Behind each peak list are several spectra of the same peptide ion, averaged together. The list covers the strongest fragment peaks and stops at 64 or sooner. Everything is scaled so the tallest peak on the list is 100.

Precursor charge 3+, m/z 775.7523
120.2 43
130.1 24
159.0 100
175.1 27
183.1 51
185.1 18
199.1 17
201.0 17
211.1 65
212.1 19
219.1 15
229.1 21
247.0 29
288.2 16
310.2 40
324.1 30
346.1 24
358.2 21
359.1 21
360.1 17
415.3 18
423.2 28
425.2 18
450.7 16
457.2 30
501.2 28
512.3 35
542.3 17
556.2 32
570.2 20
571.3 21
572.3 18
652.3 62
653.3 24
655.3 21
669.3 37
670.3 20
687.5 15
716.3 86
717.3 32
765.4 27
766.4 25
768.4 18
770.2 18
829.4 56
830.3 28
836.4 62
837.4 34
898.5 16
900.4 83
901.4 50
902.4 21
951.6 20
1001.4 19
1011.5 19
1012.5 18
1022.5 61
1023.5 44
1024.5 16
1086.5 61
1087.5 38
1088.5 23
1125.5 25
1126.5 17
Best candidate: LPIVFVVEN[Deamidated]NLWAIGM[Oxidation]SHIR
Probability correct: 60%
Close rivals: LPIVFVVENN[Deamidated]LWAIGM[Oxidation]SHIR [35%]
Localization is not certain.
Ions assigned under the best match:
159.0 imm(W)
716.3 y6
900.4 y8
211.1 b2
1086.5 y9
829.4 y7
183.1 a2
901.4 y8 iso1
120.2 imm(F)
1087.5 y9 iso1
669.3 b6
512.3 y4
717.3 y6 iso1
324.1 b3
830.3 y7 iso1
423.2 b4
175.1 y1
670.3 b6 iso1
570.2 b5
1001.4 y17++
415.3 y7++
425.2 y3
768.4 b7
542.3 a5
898.5 b16-H2O++
450.7 y8++
288.2 y2

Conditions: Source organism: Zea mays. Frag. method: HCD. Fragment tolerance: 0.5 m/z.